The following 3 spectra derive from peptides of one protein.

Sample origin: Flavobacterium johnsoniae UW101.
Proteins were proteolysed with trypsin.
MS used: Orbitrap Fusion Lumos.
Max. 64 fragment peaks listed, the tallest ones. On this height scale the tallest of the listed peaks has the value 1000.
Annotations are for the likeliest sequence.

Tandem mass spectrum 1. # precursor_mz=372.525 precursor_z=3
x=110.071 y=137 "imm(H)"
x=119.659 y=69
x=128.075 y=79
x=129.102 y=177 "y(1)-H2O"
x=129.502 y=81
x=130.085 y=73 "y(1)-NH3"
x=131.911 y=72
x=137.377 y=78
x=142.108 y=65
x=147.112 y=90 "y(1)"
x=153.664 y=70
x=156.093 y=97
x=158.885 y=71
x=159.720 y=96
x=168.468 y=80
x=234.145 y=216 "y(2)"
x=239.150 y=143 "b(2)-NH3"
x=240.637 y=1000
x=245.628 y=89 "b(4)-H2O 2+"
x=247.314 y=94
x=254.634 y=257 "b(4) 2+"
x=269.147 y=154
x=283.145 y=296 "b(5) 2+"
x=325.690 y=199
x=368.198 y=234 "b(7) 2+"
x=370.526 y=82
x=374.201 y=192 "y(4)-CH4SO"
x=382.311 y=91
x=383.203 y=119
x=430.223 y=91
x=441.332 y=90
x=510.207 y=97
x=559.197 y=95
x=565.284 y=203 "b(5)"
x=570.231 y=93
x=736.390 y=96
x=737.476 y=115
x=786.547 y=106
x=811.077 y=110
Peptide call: VRDHGLGM(ox)SK, 99%

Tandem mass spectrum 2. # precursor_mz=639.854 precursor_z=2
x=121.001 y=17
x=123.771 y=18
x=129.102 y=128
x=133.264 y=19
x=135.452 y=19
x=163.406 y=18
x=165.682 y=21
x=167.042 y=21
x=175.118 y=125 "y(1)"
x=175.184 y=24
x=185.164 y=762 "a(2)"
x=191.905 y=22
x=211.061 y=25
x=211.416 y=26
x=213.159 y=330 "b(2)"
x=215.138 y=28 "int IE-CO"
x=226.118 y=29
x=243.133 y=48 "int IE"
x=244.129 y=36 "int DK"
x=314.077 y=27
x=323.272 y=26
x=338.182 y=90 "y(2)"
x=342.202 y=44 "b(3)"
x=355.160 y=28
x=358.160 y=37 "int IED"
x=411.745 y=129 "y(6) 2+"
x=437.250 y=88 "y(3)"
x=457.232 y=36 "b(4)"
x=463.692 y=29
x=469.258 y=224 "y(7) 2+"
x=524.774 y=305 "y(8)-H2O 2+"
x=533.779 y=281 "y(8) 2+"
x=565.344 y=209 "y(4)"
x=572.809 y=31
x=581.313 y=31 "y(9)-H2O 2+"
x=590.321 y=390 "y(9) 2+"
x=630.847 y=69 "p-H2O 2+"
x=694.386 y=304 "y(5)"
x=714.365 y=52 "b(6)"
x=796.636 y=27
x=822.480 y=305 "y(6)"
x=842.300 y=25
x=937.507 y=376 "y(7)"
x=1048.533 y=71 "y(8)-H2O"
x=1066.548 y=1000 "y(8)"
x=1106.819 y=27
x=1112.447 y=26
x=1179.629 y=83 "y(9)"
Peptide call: VIEDKEKVYR, 99%

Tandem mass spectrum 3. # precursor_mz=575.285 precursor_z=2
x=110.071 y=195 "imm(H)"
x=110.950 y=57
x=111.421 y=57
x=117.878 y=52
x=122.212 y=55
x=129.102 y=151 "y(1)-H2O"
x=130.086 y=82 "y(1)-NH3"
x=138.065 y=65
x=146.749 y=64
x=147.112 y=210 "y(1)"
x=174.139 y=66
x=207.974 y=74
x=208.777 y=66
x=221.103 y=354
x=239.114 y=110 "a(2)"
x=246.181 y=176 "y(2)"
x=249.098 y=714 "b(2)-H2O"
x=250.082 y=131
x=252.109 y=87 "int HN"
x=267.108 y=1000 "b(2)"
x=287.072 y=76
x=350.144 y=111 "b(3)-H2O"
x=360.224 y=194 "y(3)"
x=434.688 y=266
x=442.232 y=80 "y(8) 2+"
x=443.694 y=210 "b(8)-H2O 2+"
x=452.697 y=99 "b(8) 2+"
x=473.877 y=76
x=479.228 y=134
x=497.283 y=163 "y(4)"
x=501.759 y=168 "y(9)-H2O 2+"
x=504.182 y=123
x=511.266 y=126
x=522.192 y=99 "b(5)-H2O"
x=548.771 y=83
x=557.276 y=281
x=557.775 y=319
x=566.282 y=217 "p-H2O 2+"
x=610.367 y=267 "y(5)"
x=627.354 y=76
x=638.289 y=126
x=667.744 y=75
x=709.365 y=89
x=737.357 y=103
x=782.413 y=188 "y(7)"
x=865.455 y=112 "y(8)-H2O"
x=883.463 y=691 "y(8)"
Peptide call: EHTGDLHNVK, 99%

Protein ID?
histidine kinase (Fjoh_3461, A5FE88).

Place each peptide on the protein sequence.
VIEDKEKVYR (333-342), VRDHGLGMSK (457-466), EHTGDLHNVK (479-488).

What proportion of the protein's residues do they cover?
Coverage 6% (30/528 residues).